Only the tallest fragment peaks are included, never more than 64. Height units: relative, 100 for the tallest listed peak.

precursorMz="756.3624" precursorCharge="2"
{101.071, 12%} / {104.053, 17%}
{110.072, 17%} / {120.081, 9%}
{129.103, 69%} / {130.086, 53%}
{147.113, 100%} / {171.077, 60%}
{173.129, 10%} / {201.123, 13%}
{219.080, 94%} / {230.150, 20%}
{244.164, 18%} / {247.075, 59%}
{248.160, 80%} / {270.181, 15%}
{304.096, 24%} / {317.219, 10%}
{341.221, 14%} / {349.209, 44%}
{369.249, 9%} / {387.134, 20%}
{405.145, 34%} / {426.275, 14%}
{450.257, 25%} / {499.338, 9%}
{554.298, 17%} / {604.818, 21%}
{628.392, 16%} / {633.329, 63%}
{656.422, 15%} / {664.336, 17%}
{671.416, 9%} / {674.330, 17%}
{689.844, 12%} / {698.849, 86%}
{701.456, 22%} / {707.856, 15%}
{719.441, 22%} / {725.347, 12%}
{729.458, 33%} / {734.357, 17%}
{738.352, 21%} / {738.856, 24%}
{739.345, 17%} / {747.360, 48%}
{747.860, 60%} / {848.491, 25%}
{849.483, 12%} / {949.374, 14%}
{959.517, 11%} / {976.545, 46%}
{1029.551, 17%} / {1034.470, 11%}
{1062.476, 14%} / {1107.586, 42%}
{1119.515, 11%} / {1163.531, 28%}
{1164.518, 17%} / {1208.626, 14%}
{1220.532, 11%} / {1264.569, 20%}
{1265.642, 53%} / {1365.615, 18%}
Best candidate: DMGTMQERITTTK
Probability: 0.99
Modifications: none
Elemental formula: C60H106N18O23S2
Theoretical neutral mass: 1510.7120 Da
Mass error: -1.1 ppm
Explained intensity: 70%
Source protein: ATP synthase F(1) complex subunit beta, mitochondrial (ATP5F1B, P06576)
Residues: 338-350
Organism: Homo sapiens
Observed mass: 1510.710 Da
Stretches of unproven order: R8-I9
Peak labels:
  147.113 y1
  248.160 y2
  349.209 y3
  450.257 y4
  719.441 y6
  848.491 y7
  976.545 y8
  1107.586 y9
  554.298 y9(2+)
  1208.626 y10
  604.818 y10(2+)
  1265.642 y11
  633.329 y11(2+)
  698.849 y12(2+)
  247.075 b2
  304.096 b3
  405.145 b4
  1062.476 b9
  1163.531 b10
  1264.569 b11
  1365.615 b12
  129.103 y1-18
  130.086 y1-17
  230.150 y2-18
  959.517 y8-17
  689.844 y12-18(2+)
  387.134 b4-18
  219.080 a2
  747.360 prec-18(2+)
  747.860 prec-17(2+)
  101.071 imm(Q)
  104.053 imm(M)

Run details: Sample from Homo sapiens. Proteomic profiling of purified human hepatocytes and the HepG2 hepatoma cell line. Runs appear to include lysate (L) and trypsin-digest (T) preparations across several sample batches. These are HCD spectra.